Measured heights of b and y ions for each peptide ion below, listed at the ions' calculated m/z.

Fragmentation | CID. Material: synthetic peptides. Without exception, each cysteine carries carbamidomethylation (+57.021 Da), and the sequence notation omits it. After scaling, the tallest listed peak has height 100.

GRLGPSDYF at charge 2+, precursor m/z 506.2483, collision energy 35
423.709 [100] = b8++ / 846.410 [96] = b8 / 166.086 [34] = y1 / 683.347 [32] = b7 / 329.150 [23] = y2 / 798.367 [9] = y7
568.320 [8] = b6 / 384.235 [7] = b4 / 214.130 [5] = b2 / 628.261 [5] = y5 / 327.214 [3] = b3 / 444.177 [3] = y3
481.288 [3] = b5 / 685.283 [3] = y6 / 342.177 [2] = b7++

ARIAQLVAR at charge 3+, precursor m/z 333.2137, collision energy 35
345.224 [100] = y3 / 458.309 [65] = y4 / 376.742 [38] = b7++ / 540.325 [35] = b5 / 412.267 [18] = b4 / 653.409 [15] = b6
229.658 [8] = y4++ / 341.230 [7] = b3 / 586.367 [2] = y5 / 175.119 [1] = y1

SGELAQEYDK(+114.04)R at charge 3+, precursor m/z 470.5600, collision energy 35
568.788 [100] = y8++ / 512.246 [98] = y7++ / 633.310 [63] = y9++ / 417.257 [36] = y2 / 274.103 [25] = b3 / 661.820 [23] = y10++
532.284 [17] = y3 / 387.187 [16] = b4 / 348.177 [15] = y4++ / 695.347 [14] = y4 / 209.132 [13] = y2++ / 458.225 [13] = b5
145.061 [10] = b2 / 824.390 [10] = y5 / 412.698 [9] = y5++ / 476.728 [8] = y6++ / 715.326 [7] = b7 / 993.416 [6] = b9
586.283 [4] = b6 / 175.119 [3] = y1 / 266.646 [2] = y3++ / 952.448 [1] = y6

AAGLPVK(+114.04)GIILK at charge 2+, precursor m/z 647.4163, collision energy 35
981.646 [100] = y8 / 491.326 [98] = y8++ / 576.379 [14] = y10++ / 543.386 [12] = y5 / 547.868 [12] = y9++ / 313.187 [11] = b4
785.524 [7] = y6 / 200.103 [6] = b3 / 751.446 [6] = b7 / 373.281 [4] = y3 / 611.898 [4] = y11++ / 921.552 [4] = b9
1034.636 [4] = b10 / 1147.720 [4] = b11 / 260.197 [3] = y2 / 509.308 [3] = b6 / 884.593 [3] = y7 / 486.365 [1] = y4
1151.751 [1] = y10

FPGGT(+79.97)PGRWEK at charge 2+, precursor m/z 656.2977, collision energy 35
534.237 [100] = y9++ / 772.410 [57] = y6 / 582.763 [26] = y10++ / 540.185 [24] = b5 / 386.709 [14] = y6++ / 637.238 [11] = b6
359.171 [8] = b4 / 462.235 [8] = y3 / 953.424 [8] = y7 / 1067.467 [6] = y9 / 425.684 [5] = b8++ / 505.726 [5] = y8++
618.336 [5] = y4 / 850.361 [5] = b8 / 1010.445 [5] = y8 / 1036.440 [5] = b9 / 1164.520 [5] = y10 / 245.128 [4] = b2
694.260 [4] = b7 / 1165.483 [4] = b10 / 518.724 [3] = b9++ / 276.155 [2] = y2 / 302.150 [2] = b3 / 477.216 [1] = y7++
675.357 [1] = y5

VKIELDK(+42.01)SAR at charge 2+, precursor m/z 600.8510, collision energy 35
583.381 [100] = b5 / 973.531 [71] = y8 / 860.447 [44] = y7 / 551.317 [27] = y9++ / 503.294 [22] = y4 / 618.321 [21] = y5
228.171 [18] = b2 / 731.405 [18] = y6 / 341.255 [16] = b3 / 470.297 [15] = b4 / 487.269 [13] = y8++ / 698.408 [12] = b6
430.727 [7] = y7++ / 333.188 [5] = y3 / 868.514 [5] = b7 / 1026.583 [4] = b9 / 175.119 [3] = y1 / 513.795 [3] = b9++
955.546 [3] = b8 / 246.156 [2] = y2 / 478.277 [2] = b8++

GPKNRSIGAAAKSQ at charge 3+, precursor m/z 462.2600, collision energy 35
512.288 [100] = b11++ / 576.336 [83] = b12++ / 377.222 [55] = b7++ / 632.336 [52] = y7 / 619.852 [44] = b13++ / 476.770 [37] = b10++
615.849 [34] = y12++ / 441.251 [32] = b9++ / 551.802 [30] = y11++ / 217.124 [19] = y4++ / 405.733 [18] = b8++ / 504.278 [18] = y5
1023.569 [15] = b11 / 433.241 [11] = y4 / 397.219 [9] = b4 / 199.113 [8] = b4++ / 234.108 [7] = y2 / 494.780 [6] = y10++
575.315 [6] = y6 / 753.437 [6] = b7 / 320.680 [5] = b6++ / 362.203 [5] = y3 / 952.532 [5] = b10 / 155.081 [4] = b2
277.164 [4] = b5++ / 283.176 [4] = b3 / 553.320 [3] = b5 / 640.353 [3] = b6 / 881.495 [3] = b9 / 147.076 [2] = y1
810.458 [2] = b8 / 252.642 [1] = y5++ / 416.730 [1] = y9++ / 745.420 [1] = y8 / 832.452 [1] = y9

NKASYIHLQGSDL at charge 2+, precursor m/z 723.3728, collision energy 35
657.826 [100] = b12++ / 769.384 [74] = y7 / 1203.600 [54] = y11 / 677.362 [51] = b6 / 1132.563 [35] = y10 / 666.351 [29] = y12++
927.505 [28] = b8 / 632.325 [27] = y6 / 519.241 [25] = y5 / 882.468 [25] = y8 / 1045.531 [25] = y9 / 814.421 [24] = b7
1055.563 [23] = b9 / 600.312 [21] = b11++ / 528.285 [17] = b9++ / 602.304 [17] = y11++ / 564.278 [15] = b5 / 243.145 [10] = b2
556.796 [8] = b10++ / 391.182 [5] = y4 / 401.214 [5] = b4 / 247.129 [4] = y2 / 314.182 [4] = b3 / 464.256 [4] = b8++
1112.585 [4] = b10 / 407.714 [3] = b7++ / 385.196 [2] = y7++ / 523.269 [2] = y9++ / 1199.617 [2] = b11 / 441.738 [1] = y8++

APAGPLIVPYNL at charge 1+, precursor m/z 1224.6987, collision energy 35
719.445 [100] = b8 / 620.377 [20] = b7 / 1093.604 [13] = b11 / 506.261 [10] = y4 / 979.561 [10] = b10 / 985.572 [8] = y9
507.293 [6] = b6 / 605.329 [5] = y5 / 928.550 [4] = y8 / 1153.662 [4] = y11 / 718.413 [2] = y6 / 816.498 [2] = b9
1056.609 [2] = y10

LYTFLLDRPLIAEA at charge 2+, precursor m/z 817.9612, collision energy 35
773.437 [100] = b13++ / 1345.788 [47] = b11 / 708.916 [45] = b12++ / 1022.567 [44] = b8 / 673.398 [32] = b11++ / 613.356 [27] = y6
1416.825 [22] = b12 / 884.484 [18] = y8 / 997.568 [16] = y9 / 751.439 [15] = b6 / 761.419 [14] = y13++ / 769.457 [14] = y7
1232.704 [13] = b10 / 866.466 [10] = b7 / 290.135 [7] = y3 / 638.355 [6] = b5 / 525.271 [5] = b4 / 679.888 [5] = y12++
1110.652 [5] = y10 / 555.830 [4] = y10++ / 616.856 [4] = b10++ / 403.219 [3] = y4 / 629.364 [3] = y11++ / 1358.768 [3] = y12
385.232 [2] = y7++ / 442.745 [2] = y8++ / 499.287 [2] = y9++ / 1257.720 [2] = y11 / 277.155 [1] = b2 / 560.313 [1] = b9++